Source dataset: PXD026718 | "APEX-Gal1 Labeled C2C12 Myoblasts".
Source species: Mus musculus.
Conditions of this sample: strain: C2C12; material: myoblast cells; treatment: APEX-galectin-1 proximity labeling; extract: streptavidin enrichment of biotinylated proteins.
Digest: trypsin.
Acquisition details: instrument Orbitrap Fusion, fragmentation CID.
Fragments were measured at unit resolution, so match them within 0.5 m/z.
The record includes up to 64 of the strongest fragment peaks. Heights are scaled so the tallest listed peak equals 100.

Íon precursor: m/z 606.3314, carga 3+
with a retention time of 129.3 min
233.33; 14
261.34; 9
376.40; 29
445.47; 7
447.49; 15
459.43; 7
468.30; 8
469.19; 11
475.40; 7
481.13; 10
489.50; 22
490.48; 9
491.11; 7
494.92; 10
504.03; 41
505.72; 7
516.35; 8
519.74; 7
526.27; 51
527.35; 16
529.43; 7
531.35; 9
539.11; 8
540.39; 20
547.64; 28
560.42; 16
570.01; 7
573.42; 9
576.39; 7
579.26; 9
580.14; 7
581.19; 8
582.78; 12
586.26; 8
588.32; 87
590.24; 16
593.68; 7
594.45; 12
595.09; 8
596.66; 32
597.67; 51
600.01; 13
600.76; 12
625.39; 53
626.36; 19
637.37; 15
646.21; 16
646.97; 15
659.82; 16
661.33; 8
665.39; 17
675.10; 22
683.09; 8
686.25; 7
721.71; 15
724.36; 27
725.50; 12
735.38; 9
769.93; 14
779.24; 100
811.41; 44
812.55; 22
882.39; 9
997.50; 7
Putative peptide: FISDK(tmt)DASVVGFFR - 0.99
Modifications: a TMT 6/10/11-plex tag on K5; Chemical formula: C82[13C]4H130N19[15N]O23; Theoretical neutral mass: 1815.9722 Da; Mass error: +0.1 ppm; Cleavages seen: 9 of 13; Taxon: Mus musculus; Stretches of unproven order: F1-I2, D4-K5, F12-R14
Peak identities:
m/z 468.30: b6++
m/z 469.19: y3+
m/z 494.92: b7-H2O++
m/z 504.03: b7++
m/z 519.74: y12+++
m/z 526.27: y4+
m/z 527.35: y4+ isotope
m/z 547.64: b8++
m/z 588.32: b9-H2O++ or b9-NH3++
m/z 596.66: b9++
m/z 625.39: y5+
m/z 626.36: y5+ isotope
m/z 637.37: b10-H2O++
m/z 646.21: b10++
m/z 675.10: b11++
m/z 724.36: y6+
m/z 725.50: y6+ isotope
m/z 735.38: y11++
m/z 779.24: y12++
m/z 811.41: y7+
m/z 812.55: y7+ isotope
m/z 882.39: y8+
m/z 997.50: y9+